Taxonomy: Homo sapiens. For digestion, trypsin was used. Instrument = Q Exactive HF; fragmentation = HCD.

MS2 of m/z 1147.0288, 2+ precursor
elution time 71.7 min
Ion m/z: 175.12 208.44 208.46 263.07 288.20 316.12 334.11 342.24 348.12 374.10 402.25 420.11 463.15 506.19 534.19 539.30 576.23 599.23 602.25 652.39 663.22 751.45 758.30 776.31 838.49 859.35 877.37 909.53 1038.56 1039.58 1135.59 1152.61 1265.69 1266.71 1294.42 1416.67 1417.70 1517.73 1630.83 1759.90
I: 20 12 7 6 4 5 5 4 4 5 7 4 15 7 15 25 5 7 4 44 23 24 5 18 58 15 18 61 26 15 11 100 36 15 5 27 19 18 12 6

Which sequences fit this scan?
AEDM[Oxidation]AELTC[Trioxidation]LNEASVLHNLR [very likely]

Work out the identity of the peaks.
{"y1": 175.12, "DM[Oxidation] internal": 263.07, "y2": 288.20, "b3": 316.12, "DM[Oxidation]A internal": 334.11, "M[Oxidation]AE internal": 348.12, "y3": 402.25, "b4": 463.15, "a5": 506.19, "b5": 534.19, "y4": 539.30, "b6-CH4SO": 599.23, "y5": 652.39, "b6": 663.22, "y6": 751.45, "b7-H2O": 758.30, "b7": 776.31, "y7": 838.49, "b8-H2O": 859.35, "b8": 877.37, "y8": 909.53, "y9": 1038.56, "y10-NH3": 1135.59, "y10": 1152.61, "y11": 1265.69, "y12": 1416.67, "y13": 1517.73, "y14": 1630.83}

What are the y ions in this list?
y1, y2, y3, y4, y5, y6, y7, y8, y9, y10, y11, y12, y13 and y14.

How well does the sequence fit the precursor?
With a calculated m/z of 1147.0254, the error comes to +3.0 ppm.

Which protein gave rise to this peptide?
Myosin-14 (MYH14, Q7Z406), residues 107 to 126.